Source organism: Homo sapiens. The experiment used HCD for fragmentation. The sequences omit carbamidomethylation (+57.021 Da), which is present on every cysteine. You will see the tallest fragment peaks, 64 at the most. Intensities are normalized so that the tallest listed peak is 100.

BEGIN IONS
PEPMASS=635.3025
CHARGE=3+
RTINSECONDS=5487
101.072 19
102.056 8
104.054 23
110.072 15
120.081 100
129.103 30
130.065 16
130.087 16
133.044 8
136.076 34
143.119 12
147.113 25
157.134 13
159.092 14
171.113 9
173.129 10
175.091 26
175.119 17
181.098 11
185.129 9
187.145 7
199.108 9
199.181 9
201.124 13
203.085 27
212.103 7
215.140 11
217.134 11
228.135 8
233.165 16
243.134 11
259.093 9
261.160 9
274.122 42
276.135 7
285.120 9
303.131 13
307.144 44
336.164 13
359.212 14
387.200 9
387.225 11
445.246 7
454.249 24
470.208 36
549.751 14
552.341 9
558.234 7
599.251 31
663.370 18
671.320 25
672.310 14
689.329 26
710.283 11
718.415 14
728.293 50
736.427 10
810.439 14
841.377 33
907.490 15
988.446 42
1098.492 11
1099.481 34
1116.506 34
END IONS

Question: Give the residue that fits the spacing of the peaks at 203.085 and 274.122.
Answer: Spacing 71.037 -> alanine (A), residue mass 71.037.

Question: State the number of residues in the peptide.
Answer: Length: 16 residues.

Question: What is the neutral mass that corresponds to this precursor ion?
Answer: With 1.00728 as the proton mass, (m/z − 1.00728) × 3 = 1902.886 Da.

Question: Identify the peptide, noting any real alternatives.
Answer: MAAISNTVQFLEEYCK
Reliability: almost certain, 99%
Alternatives: none

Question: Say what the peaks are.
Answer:
101.072 → imm(Q)
102.056 → imm(E)
104.054 → imm(M)
120.081 → imm(F)
129.103 → y1-H2O
130.087 → y1-NH3
133.044 → imm(C(cam))
136.076 → imm(Y)
147.113 → y1
157.134 → internal AI-CO
173.129 → internal IS-CO
175.091 → a2
185.129 → internal AI
201.124 → internal IS
203.085 → b2
215.140 → internal LE-CO
228.135 → internal VQ
233.165 → internal FL-CO
243.134 → internal LE
259.093 → internal EE
261.160 → internal FL
274.122 → b3
276.135 → internal QF
285.120 → internal SNT-H2O
303.131 → internal SNT
307.144 → y2
470.208 → y3
549.751 → y8-H2O++
599.251 → y4
671.320 → b7-H2O
672.310 → b7-NH3
689.329 → b7
710.283 → y5-H2O
728.293 → y5
841.377 → y6
988.446 → y7
1098.492 → y8-H2O
1099.481 → y8-NH3
1116.506 → y8